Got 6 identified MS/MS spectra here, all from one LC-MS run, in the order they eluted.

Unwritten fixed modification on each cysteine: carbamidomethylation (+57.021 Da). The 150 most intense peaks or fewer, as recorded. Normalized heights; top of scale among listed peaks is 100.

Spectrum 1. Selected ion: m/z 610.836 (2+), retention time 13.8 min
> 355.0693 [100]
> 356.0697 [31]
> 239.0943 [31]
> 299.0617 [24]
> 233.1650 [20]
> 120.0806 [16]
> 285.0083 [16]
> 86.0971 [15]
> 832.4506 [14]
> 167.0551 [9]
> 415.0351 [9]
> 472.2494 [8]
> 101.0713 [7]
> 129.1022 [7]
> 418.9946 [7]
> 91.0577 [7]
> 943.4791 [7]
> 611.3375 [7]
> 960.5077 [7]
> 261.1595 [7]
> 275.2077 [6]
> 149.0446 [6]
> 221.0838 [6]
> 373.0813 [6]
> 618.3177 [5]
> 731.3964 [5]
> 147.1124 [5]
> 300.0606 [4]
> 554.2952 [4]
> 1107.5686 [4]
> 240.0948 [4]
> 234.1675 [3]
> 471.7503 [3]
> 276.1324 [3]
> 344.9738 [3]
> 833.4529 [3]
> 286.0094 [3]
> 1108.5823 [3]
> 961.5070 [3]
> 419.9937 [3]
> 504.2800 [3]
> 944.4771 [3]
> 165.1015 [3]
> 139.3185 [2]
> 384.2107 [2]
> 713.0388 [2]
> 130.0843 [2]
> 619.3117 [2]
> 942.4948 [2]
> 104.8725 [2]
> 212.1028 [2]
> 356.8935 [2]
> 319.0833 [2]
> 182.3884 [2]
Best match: IFQTINNDKK
Posterior probability: 99%
Assigned peaks:
233.1650,a2
120.0806,Imm-F
86.0971,Imm-L/I
832.4506,y7
472.2494,b4-H2O
101.0713,Imm-Q
129.1022,y1-H2O
943.4791,y8-NH3
960.5077,y8
261.1595,b2
275.2077,y2
618.3177,y5
731.3964,y6
147.1124,y1
554.2952,y9++
1107.5686,y9
234.1675,a2 M+1
471.7503,y8-H2O++
833.4529,y7 M+1
961.5070,y8 M+1
504.2800,y4
944.4771,y8-NH3 M+1
130.0843,y1-NH3
942.4948,y8-H2O

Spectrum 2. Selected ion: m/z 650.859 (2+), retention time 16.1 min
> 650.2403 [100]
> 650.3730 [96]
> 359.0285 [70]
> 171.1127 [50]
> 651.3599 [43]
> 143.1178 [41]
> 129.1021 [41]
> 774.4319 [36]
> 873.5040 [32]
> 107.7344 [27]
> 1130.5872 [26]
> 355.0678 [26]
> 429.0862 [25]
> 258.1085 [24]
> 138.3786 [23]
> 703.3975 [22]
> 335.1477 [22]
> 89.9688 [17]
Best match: VAAGEVAGEEIKK
Posterior probability: 90%
Assigned peaks:
171.1127,b2
143.1178,a2
129.1021,y1-H2O
774.4319,y7
873.5040,y8
258.1085,int. AGE
703.3975,y6

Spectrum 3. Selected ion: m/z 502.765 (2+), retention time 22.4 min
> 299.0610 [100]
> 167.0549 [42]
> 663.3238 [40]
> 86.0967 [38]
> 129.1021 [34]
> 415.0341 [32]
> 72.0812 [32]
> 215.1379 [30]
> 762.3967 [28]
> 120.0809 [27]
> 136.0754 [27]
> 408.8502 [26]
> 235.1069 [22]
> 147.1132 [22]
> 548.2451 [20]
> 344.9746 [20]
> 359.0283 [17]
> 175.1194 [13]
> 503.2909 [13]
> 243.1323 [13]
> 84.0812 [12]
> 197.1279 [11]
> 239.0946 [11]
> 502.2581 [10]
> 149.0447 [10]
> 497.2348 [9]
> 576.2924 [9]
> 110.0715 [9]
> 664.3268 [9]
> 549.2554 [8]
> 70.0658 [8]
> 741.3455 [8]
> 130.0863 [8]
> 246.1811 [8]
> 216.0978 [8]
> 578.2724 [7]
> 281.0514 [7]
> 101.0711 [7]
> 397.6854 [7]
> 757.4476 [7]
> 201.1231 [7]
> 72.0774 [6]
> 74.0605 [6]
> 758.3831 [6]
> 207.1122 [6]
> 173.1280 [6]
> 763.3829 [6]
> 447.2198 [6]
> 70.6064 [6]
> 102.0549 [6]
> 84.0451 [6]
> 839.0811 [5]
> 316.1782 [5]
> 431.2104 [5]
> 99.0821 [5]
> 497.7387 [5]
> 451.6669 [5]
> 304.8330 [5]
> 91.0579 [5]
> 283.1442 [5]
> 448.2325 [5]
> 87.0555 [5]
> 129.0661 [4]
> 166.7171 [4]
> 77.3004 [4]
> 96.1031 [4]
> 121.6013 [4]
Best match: EIVSQCIR
Posterior probability: 98%
Assigned peaks:
663.3238,y5
86.0967,Imm-L/I
72.0812,Imm-V
215.1379,a2
762.3967,y6
175.1194,y1
243.1323,b2
576.2924,y4
664.3268,y5 M+1
101.0711,Imm-Q
102.0549,a1
84.0451,Imm-E-H2O
431.2104,y3-NH3
448.2325,y3

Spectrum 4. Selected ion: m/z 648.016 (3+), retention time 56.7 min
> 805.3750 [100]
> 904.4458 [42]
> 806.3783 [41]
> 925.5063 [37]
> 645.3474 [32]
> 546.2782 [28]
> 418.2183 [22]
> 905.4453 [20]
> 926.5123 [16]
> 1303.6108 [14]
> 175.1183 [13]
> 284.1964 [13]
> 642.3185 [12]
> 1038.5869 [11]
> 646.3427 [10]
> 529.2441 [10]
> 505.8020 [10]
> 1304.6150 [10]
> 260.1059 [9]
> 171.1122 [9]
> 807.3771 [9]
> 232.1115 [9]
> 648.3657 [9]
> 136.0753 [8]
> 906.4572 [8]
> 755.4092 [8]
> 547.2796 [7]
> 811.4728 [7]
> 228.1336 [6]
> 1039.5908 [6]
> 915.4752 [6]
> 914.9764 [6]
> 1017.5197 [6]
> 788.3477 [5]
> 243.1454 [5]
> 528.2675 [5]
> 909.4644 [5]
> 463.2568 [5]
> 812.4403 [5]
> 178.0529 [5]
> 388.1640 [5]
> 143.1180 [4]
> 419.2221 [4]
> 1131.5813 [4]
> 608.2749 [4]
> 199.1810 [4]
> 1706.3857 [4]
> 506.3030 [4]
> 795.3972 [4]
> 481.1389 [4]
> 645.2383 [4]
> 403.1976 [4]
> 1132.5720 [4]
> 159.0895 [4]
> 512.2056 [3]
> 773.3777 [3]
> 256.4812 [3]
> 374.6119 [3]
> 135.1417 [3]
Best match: LGIINKGDNIVCVQGWR
Posterior probability: 99%
Assigned peaks:
805.3750,y6
904.4458,y7
806.3783,y6 M+1
925.5063,b9
645.3474,y5
546.2782,y4
418.2183,y3
905.4453,y7 M+1
926.5123,b9 M+1
1303.6108,y11
175.1183,y1
284.1964,b3
1038.5869,b10
529.2441,y4-NH3
1304.6150,y11 M+1
260.1059,int. VC
171.1122,b2
807.3771,y6 M+2
232.1115,int. VC-CO
547.2796,y4 M+1
811.4728,b8
228.1336,int. IN
1039.5908,b10 M+1
915.4752,y16++ M+1
914.9764,y16++
1017.5197,y8
788.3477,y6-NH3
243.1454,int. NK
528.2675,y4-H2O
463.2568,b9++
388.1640,int. CVQ
143.1180,a2
419.2221,y3 M+1
1131.5813,y9
403.1976,y6++
159.0895,Imm-W
773.3777,y13++

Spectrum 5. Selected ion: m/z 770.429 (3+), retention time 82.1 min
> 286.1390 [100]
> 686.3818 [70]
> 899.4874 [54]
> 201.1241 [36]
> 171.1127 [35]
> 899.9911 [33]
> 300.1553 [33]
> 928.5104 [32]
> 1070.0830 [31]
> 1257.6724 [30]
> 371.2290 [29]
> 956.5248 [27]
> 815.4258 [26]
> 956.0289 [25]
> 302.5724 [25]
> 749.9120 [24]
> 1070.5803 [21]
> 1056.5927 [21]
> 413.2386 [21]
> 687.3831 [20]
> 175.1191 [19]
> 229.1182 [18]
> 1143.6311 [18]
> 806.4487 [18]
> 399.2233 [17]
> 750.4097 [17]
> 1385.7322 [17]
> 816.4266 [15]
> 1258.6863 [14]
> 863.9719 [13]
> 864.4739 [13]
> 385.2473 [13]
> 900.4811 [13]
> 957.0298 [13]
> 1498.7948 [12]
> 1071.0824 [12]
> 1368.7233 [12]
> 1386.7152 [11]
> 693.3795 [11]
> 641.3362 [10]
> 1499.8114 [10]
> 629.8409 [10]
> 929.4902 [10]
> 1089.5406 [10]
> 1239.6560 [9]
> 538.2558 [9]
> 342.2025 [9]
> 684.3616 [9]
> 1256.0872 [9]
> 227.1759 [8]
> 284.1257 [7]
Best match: AVDILADILQNSKLEPTAIER
Posterior probability: 99%
Assigned peaks:
286.1390,b3
686.3818,y6
899.4874,y16++
201.1241,int. DI-CO
171.1127,b2
899.9911,y16++ M+1
300.1553,int. LAD
928.5104,y8
1070.0830,y19++
1257.6724,y11
371.2290,a4
956.5248,y17++ M+1
815.4258,y7
956.0289,y17++
749.9120,y13++
1070.5803,y19++ M+1
1056.5927,y9
413.2386,int. DILA
687.3831,y6 M+1
175.1191,y1
229.1182,int. DI
1143.6311,y10
806.4487,y14++
399.2233,b4
750.4097,y13++ M+1
1385.7322,y12
816.4266,y7 M+1
1258.6863,y11 M+1
863.9719,y15++
864.4739,y15++ M+1
957.0298,y17++ M+2
1071.0824,y19++ M+2
1368.7233,y12-NH3
693.3795,y12++
1239.6560,y11-H2O
342.2025,int. DIL
684.3616,y12-H2O++
227.1759,int. IL

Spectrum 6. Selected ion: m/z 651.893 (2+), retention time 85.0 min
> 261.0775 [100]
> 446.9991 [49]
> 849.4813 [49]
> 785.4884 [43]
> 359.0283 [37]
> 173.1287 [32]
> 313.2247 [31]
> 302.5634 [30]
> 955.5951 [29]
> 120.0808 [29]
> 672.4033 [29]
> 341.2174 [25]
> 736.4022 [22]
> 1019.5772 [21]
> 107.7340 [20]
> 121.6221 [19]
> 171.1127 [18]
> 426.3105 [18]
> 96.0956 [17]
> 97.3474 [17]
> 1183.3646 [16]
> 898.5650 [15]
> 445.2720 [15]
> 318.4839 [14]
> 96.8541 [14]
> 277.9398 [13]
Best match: IGLGILTM[Oxidation]LLSR
Posterior probability: 90%
Assigned peaks:
849.4813,y7
785.4884,y7-CH4SO
313.2247,a4
955.5951,y9-CH4SO
672.4033,y6-CH4SO
341.2174,b4
736.4022,y6
1019.5772,y9
171.1127,b2
898.5650,y8-CH4SO

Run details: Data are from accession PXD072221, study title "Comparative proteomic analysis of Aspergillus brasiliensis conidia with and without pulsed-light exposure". The sample is from Aspergillus brasiliensis CBS 101740. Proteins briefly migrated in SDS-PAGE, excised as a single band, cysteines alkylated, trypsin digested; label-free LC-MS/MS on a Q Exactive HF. Sample details: strain: CBS 101740; material: conidia; treatment: untreated control; dose: 0 J/cm2. The proteins were cleaved with trypsin. Analysis was carried out on Q Exactive HF.